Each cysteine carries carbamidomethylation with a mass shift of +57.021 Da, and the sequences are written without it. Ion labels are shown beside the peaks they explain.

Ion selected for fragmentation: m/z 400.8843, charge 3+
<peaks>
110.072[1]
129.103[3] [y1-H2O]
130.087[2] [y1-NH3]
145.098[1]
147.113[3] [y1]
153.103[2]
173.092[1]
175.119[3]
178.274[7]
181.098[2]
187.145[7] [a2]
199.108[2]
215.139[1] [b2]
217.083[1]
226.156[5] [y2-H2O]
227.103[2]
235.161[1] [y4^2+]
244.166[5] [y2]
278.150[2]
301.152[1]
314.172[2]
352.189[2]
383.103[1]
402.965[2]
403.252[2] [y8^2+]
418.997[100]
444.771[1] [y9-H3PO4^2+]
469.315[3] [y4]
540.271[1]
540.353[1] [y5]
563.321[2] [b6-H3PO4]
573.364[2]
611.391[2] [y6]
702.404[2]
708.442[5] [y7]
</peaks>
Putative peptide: TIT(ph)PPAAPKPK
Assignment confidence: 0.99
Also possible: -
Modified residues: phosphorylation on T3; Elemental formula: C52H90N13O17P; Calculated mass: 1199.6315 Da; Intensity explained: 25%; Bonds covered: 8 of 10; Measured neutral mass: 1199.631 Da; Residues whose order the peaks leave open: T1-I2, P8-K9

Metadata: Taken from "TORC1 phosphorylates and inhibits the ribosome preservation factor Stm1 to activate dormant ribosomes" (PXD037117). The study's record names Saccharomyces cerevisiae and Homo sapiens. MS used: Orbitrap Fusion Lumos.